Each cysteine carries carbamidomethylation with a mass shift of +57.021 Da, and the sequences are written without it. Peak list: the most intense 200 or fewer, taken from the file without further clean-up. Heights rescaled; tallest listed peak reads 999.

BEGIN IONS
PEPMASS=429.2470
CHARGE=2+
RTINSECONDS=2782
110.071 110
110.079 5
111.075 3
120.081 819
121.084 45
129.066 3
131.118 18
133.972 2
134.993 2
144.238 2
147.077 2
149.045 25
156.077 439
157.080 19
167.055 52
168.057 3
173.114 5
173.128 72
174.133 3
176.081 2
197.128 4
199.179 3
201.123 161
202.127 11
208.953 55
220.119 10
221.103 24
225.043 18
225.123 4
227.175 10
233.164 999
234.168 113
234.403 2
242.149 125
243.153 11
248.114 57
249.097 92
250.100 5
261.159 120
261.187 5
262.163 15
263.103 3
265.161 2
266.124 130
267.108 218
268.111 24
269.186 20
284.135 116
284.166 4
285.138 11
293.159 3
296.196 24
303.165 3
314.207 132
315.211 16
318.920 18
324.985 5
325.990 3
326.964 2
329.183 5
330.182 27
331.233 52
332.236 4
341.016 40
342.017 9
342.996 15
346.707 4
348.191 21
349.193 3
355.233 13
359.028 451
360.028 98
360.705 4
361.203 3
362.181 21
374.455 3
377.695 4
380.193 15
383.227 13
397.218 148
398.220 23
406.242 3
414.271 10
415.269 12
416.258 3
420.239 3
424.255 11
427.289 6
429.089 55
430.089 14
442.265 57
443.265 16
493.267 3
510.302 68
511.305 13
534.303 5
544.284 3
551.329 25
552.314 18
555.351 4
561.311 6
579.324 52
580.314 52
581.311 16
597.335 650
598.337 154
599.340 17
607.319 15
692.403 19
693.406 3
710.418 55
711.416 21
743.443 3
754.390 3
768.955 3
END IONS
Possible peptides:
#1 FISLLQH | 40%
#2 FLSILQH | 40%
#3 FISILQH | 15%
Explained peaks for the leading candidate:
mz,ion
110.07,immonium H
111.08,immonium H isotope
120.08,immonium F
121.08,immonium F isotope
156.08,y1
157.08,y1 isotope
173.13,int IS-CO
174.13,int IS-CO isotope
199.18,int LL-CO
201.12,int IS
202.13,int IS isotope
227.18,int LL
233.16,a2
234.17,a2 isotope
242.15,int LQ
243.15,int LQ isotope
261.16,b2
262.16,b2 isotope
266.12,y2-H2O
267.11,y2-NH3
268.11,y2-NH3 isotope
284.14,y2
285.14,y2 isotope
296.20,int ISL-H2O
314.21,int ISL
315.21,int ISL isotope
330.18,b3-H2O
346.71,y6-H2O++
348.19,b3
349.19,b3 isotope
355.23,int LLQ
380.19,y3-NH3
397.22,y3
398.22,y3 isotope
420.24,precursor-H2O++
427.29,int ISLL
442.27,int SLLQ
443.27,int SLLQ isotope
510.30,y4
511.31,y4 isotope
579.32,y5-H2O
580.31,y5-NH3
597.34,y5
598.34,y5 isotope
599.34,y5 2nd isotope
692.40,y6-H2O
693.41,y6-H2O isotope
710.42,y6
711.42,y6 isotope

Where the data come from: Source organism: Homo sapiens. Fragmentation type: HCD.